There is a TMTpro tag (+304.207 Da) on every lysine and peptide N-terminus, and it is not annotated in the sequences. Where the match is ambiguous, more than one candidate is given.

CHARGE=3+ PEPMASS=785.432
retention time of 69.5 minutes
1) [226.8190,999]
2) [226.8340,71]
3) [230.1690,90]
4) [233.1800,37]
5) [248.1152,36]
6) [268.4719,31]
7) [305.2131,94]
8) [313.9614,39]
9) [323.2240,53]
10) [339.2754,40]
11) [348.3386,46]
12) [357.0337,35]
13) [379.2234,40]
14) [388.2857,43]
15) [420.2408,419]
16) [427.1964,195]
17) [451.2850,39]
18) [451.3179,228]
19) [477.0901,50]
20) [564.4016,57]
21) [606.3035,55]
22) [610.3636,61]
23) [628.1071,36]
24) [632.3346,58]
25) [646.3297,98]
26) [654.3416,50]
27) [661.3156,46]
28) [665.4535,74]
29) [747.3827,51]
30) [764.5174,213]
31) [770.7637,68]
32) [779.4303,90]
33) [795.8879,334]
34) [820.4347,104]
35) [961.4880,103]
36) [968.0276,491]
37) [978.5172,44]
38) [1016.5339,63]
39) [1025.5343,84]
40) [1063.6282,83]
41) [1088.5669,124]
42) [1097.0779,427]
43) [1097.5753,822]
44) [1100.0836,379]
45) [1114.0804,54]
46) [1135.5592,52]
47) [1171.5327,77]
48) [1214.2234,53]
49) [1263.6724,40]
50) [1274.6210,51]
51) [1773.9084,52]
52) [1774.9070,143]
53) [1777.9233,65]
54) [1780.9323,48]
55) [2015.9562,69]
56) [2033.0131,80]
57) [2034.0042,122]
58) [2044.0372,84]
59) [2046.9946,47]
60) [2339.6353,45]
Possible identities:
1. N[+0.9840]GETLWERPSDVTIK | very strong
Modifications: deamidation on N1
Intensity explained: 33%
Backbone bonds with an ion: 9 of 14
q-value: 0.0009
Protein's organism: Bdellovibrio bacteriovorus
Precursor neutral mass: 2353.274 Da
Fragment annotation:
968.0276: y14^2
420.2408: b1
795.8879: b11^2
451.3179: y1
764.5174: y4
820.4347: b5
646.3297: b8^2
305.2131: cleaved tag
779.4303: prec-H2O^3
1063.6282: y7
665.4535: y3
610.3636: y8^2
564.4016: y2
606.3035: b3
1135.5592: b7
1274.6210: b8-NH3

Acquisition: Proteolytic enzyme: trypsin. Spectra from Orbitrap Fusion Lumos.